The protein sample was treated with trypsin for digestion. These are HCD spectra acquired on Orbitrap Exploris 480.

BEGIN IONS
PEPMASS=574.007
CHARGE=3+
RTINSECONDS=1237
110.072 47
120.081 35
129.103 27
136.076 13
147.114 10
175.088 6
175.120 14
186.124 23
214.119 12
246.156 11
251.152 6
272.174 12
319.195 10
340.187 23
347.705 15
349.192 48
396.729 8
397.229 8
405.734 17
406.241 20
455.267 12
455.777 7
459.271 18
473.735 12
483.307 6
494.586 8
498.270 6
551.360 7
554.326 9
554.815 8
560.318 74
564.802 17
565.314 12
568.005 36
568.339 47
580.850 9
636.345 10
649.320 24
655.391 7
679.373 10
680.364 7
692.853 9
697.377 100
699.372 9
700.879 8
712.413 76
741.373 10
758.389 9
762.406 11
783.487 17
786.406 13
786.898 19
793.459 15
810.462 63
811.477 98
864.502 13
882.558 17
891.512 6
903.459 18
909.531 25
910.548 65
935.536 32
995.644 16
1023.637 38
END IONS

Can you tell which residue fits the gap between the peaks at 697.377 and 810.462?
Here the gap is 113.085, a match for leucine or isoleucine (L/I) with its residue mass of 113.084.

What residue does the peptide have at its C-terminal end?
Arginine (R).

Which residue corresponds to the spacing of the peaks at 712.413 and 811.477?
For a gap of 99.064, the match is valine (V), with residue mass 99.068.

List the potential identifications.
1. RVINATGVVLHTNLGR	very strong

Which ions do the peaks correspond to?
* 110.07 = Imm-H
* 175.12 = y1
* 251.15 = int(LH)
* 319.20 = b6-H2O++
* 340.19 = y6-H2O++
* 347.71 = b7-H2O++
* 349.19 = y6++
* 396.73 = y7-H2O++
* 405.73 = y7++
* 406.24 = b8++
* 455.27 = y8++
* 455.78 = b9++
* 459.27 = y4
* 483.31 = b4
* 560.32 = y5
* 568.01 = precursor-H2O+++
* 568.34 = precursor-H2O+++ 13C
* 580.85 = b11++
* 655.39 = b6
* 679.37 = y6-H2O
* 697.38 = y6
* 712.41 = b7
* 783.49 = a8
* 810.46 = y7
* 811.48 = b8
* 882.56 = a9
* 891.51 = y8-H2O
* 909.53 = y8
* 910.55 = b9
* 995.64 = a10
* 1023.64 = b10

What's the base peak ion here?
The annotation at m/z 697.377 is y6, which stands for the last 6 residues (HTNLGR), charge 1+.

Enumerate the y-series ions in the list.
y1, y4, y5, y6, y7 and y8.